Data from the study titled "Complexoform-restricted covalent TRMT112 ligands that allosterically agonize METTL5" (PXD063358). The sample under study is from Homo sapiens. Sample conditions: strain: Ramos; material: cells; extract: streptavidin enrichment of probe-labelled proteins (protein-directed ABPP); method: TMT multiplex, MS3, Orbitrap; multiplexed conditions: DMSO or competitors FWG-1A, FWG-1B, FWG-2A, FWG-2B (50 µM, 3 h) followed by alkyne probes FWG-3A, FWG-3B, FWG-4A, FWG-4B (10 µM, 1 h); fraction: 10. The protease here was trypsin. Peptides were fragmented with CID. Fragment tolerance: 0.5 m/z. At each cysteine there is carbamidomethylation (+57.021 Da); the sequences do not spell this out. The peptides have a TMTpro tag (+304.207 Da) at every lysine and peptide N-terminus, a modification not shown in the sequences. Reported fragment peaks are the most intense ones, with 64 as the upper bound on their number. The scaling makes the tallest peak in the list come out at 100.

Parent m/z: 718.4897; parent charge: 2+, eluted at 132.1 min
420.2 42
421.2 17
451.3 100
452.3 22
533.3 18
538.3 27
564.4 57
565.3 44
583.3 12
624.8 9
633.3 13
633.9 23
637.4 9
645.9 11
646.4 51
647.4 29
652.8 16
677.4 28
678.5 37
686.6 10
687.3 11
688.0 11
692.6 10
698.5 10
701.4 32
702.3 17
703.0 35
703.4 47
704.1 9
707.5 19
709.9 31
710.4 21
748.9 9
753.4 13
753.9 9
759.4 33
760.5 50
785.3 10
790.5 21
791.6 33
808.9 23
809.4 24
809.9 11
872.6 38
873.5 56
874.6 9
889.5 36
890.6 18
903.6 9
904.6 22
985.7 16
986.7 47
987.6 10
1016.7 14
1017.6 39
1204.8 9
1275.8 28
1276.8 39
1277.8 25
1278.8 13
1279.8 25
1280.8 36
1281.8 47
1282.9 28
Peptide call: DLLLLLK - 80%; or DLILLIK - 10%; or DILLILK - 10%
Ions assigned for the leading candidate: y(1) at 451.3; y(2) at 564.4; b(3) at 646.4; b(1) at 420.2; b(5) at 872.6; b(4) at 759.4; prec-H2O++ at 709.9; b(3) 13C at 647.4; y(3) at 677.4; y(1) 13C at 452.3; y(4) at 790.5; b(2) at 533.3; b(1) 13C at 421.2; b(6) at 985.7; y(6) at 1016.7; y(5) at 903.6